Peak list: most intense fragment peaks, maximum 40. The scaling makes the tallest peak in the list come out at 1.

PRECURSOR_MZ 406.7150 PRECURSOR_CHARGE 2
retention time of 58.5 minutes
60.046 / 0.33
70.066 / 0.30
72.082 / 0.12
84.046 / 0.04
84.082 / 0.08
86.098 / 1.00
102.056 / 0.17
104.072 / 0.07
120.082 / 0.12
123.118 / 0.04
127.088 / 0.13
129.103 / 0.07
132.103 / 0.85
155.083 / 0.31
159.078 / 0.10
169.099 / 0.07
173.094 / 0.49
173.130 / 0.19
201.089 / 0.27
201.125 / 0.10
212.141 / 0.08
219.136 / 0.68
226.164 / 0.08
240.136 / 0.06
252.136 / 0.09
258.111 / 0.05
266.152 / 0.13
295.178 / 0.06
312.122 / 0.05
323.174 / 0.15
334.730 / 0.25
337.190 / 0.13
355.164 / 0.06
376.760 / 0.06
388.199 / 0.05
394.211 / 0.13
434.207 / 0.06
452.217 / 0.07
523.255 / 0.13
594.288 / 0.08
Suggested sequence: AEGPPAASL
How sure: very strong, 98%
Next best: none in contention
PTMs: none
Molecular formula: C35H57N9O13
Monoisotopic mass: 811.4076 Da
Error: +9.7 ppm
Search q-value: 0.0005
Protein match: Ankyrin repeat domain-containing protein 11 (ANKRD11, Q6UB99)
Taxon: Homo sapiens
Measured neutral mass: 811.415 Da
Residues the ladder does not order: A1-E2
Matched peaks:
60.046 / 0.33 imm S
70.066 / 0.30 imm P
72.082 / 0.12 ?
84.046 / 0.04 imm E-H2O
84.082 / 0.08 ?
86.098 / 1.00 imm L/I
102.056 / 0.17 imm E
104.072 / 0.07 ?
120.082 / 0.12 ?
123.118 / 0.04 ?
127.088 / 0.13 GP-CO internal
129.103 / 0.07 ?
132.103 / 0.85 y1
155.083 / 0.31 GP internal
159.078 / 0.10 AS internal
169.099 / 0.07 PA internal
173.094 / 0.49 a2
173.130 / 0.19 ?
201.089 / 0.27 b2
201.125 / 0.10 y2-H2O
212.141 / 0.08 ?
219.136 / 0.68 y2
226.164 / 0.08 ?
240.136 / 0.06 PAA internal
252.136 / 0.09 GPP internal
258.111 / 0.05 b3
266.152 / 0.13 PPA internal
295.178 / 0.06 ?
312.122 / 0.05 ?
323.174 / 0.15 GPPA internal
334.730 / 0.25 ?
337.190 / 0.13 PPAA internal
355.164 / 0.06 b4
376.760 / 0.06 ?
388.199 / 0.05 ?
394.211 / 0.13 ?
434.207 / 0.06 b5-H2O
452.217 / 0.07 b5
523.255 / 0.13 b6
594.288 / 0.08 b7

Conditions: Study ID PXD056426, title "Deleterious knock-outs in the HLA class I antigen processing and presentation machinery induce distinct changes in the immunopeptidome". The sample originates from Homo sapiens. Recorded for this sample: strain: HAP1; material: cultured cells; extract: HLA class I immunopeptides (W6/32 immunoprecipitation). Keep in mind that nobody digested this sample with a protease before measuring it. Acquisition: HCD on Q Exactive HF.